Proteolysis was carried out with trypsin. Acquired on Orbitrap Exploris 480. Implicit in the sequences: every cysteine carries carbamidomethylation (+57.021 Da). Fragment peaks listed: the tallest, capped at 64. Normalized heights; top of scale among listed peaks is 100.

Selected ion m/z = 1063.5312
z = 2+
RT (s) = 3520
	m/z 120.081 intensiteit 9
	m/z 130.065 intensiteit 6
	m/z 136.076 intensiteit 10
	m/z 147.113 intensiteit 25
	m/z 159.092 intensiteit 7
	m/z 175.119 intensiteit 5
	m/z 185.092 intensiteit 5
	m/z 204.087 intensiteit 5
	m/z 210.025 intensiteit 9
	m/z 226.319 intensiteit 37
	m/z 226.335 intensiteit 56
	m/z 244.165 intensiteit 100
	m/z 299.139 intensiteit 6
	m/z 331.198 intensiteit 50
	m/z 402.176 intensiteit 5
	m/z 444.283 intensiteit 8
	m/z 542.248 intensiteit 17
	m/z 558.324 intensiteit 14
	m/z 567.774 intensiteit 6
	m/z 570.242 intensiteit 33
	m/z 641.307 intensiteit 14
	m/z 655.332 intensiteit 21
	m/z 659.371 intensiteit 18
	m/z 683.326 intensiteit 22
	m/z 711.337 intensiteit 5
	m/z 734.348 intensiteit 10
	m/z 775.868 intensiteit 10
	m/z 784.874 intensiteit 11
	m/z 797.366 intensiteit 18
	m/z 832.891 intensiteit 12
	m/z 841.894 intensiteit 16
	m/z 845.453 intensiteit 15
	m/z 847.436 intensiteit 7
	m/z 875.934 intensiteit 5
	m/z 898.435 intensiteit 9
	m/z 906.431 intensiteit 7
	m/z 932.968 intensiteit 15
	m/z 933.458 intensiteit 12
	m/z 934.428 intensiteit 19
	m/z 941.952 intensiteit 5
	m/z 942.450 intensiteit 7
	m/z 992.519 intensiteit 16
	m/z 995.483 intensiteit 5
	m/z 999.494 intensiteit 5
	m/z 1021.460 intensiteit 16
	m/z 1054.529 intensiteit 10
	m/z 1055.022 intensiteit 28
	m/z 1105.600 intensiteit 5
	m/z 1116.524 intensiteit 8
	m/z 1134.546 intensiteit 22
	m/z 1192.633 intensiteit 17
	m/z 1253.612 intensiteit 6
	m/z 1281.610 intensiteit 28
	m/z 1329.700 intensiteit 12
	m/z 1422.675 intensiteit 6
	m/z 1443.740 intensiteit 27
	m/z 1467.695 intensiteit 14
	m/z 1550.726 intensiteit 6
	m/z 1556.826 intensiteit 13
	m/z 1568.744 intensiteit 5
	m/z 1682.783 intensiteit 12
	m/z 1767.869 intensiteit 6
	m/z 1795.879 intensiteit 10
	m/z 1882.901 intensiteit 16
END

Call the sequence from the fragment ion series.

The precursor sits at m/z 1063.5312 with charge 2+, so the neutral mass is 2125.048 Da.

y fragments, read from the C-terminus, starting with one water and one proton (19.018):
y1 147.113: +128.095 = K
y2 244.165: +97.052 = P
y3 331.198: +87.033 = S
y4 444.283: +113.085 = L/I
y5 558.324: +114.041 = N
y6 659.371: +101.047 = T
y7 845.453: +186.082 = W
y8 992.519: +147.066 = F
y9 1105.600: +113.081 = L/I
y10 1192.633: +87.033 = S
y11 1329.700: +137.067 = H
y12 1443.740: +114.040 = N
y13 1556.826: +113.086 = L/I
Last y ion to MH+: 569.23 = a stretch of undetermined residues

The b series goes from the N-terminus, and its starting value is a proton (1.007):
b? 570.242: +569.235 = a stretch of undetermined residues
b? 683.326: +113.084 = L/I
b? 797.366: +114.040 = N
b? 934.428: +137.062 = H
b? 1021.460: +87.032 = S
b? 1134.546: +113.086 = L/I
b? 1281.610: +147.064 = F
b? 1467.695: +186.085 = W
b? 1568.744: +101.049 = T
b? 1682.783: +114.039 = N
b? 1795.879: +113.096 = L/I
b? 1882.901: +87.022 = S
Delta (MH+ - H2O - last b): 225.14 = a gap consistent with K + P

Combined: (569.235 Da)LNHSLFWTNLSPK. These steps give only the mass of each gap. Any L could be I.

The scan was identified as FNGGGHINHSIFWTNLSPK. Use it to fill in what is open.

569.235: FNGGGH, 569.235 by calculation
The whole peptide comes to 2125.049 Da, against 2125.048 measured.

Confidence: firm
Ions assigned:
147.11 y1
244.17 y2
331.20 y3
444.28 y4
558.32 y5
659.37 y6
845.45 y7
992.52 y8
1105.60 y9
1192.63 y10
1329.70 y11
1443.74 y12
1556.83 y13
847.44 y14++
932.97 y17++
570.24 b6
683.33 b7
797.37 b8
934.43 b9
1021.46 b10
1134.55 b11
567.77 b11++
1281.61 b12
641.31 b12++
1467.70 b13
734.35 b13++
1568.74 b14
784.87 b14++
1682.78 b15
841.89 b15++
1795.88 b16
898.44 b16++
1882.90 b17
941.95 b17++
1116.52 b11-H2O
1550.73 b14-H2O
775.87 b14-H2O++
832.89 b15-H2O++
542.25 a6
655.33 a7
906.43 a9
1253.61 a12
1767.87 a16
1054.53 prec-H2O++
1055.02 prec-NH3++
185.09 int. SP
402.18 int. WTN
120.08 F immonium
159.09 W immonium
942.45 b17++ isotope